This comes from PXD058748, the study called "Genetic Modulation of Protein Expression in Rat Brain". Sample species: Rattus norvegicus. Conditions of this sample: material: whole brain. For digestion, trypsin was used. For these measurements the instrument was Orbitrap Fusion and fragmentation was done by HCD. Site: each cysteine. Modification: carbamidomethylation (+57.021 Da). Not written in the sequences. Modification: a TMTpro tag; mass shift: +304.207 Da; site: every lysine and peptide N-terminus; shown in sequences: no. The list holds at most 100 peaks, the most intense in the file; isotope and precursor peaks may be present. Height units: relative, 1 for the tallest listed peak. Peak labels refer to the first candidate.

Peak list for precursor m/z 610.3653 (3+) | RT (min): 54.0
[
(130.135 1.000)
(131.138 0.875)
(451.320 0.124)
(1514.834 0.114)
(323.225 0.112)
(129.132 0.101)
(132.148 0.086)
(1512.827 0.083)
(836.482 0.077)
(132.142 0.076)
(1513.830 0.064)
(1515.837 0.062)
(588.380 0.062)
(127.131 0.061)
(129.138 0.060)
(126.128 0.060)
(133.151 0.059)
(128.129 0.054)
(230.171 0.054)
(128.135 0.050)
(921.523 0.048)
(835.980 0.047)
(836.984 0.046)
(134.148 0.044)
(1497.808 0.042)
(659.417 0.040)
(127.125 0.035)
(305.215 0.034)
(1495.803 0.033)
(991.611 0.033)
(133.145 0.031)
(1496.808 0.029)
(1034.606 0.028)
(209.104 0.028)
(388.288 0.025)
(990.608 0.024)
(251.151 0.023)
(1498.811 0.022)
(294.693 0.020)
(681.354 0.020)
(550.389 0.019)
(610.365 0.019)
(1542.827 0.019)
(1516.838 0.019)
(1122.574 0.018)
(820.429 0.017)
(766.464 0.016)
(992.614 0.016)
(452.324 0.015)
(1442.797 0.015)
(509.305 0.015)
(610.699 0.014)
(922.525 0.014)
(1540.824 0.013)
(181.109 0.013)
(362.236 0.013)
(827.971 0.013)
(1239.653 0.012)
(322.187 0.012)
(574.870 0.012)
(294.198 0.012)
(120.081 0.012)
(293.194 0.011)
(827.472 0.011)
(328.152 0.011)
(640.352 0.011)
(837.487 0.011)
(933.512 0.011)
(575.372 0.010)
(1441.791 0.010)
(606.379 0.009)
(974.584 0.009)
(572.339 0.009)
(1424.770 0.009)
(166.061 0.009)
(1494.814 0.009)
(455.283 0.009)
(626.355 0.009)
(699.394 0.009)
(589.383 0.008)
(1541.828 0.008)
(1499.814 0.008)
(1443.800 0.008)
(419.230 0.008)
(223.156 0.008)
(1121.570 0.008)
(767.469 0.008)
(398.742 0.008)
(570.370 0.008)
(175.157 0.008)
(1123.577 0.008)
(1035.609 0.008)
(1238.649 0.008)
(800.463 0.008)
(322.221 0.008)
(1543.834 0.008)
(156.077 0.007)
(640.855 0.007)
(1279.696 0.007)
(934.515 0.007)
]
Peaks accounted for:
y1 +K	451.320
y2 +V	550.389
y4 +SE	766.464
y7 2+ +RLL	574.870
b1 +G	362.236
b2 +F	509.305
b4 +GD	681.354
b5 2+ +R	419.230
b9	1279.696
b9 2+	640.352
b5-NH3	820.429
b6-NH3	933.512
precursor 3+	610.365
Imm-F	120.081
tag ion	305.215
reporter ion	126.128
reporter ion	127.125
reporter ion	127.131
reporter ion	128.129
reporter ion	128.135
reporter ion	129.132
reporter ion	129.138
reporter ion	130.135
reporter ion	131.138
reporter ion	132.142
reporter ion	132.148
reporter ion	133.145
reporter ion	133.151
reporter ion	134.148
y1 isotope	452.324
y7 2+ isotope	575.372
precursor 3+ isotope	610.699
b9 2+ isotope	640.855
y4 isotope	767.469
b6-NH3 isotope	934.515
Top hit: GFGDRLLSEVK (confident, 99%)
PTMs: only the fixed ones | Molecular formula: C70[13C]14H139N17[15N]4O23 | Precursor mass error: +2.0 ppm | Matched intensity: 66% | Backbone bonds with an ion: 7 of 10 | Precursor neutral mass: 1828.074 Da | Stretches of unproven order: G3-D4, S8-E9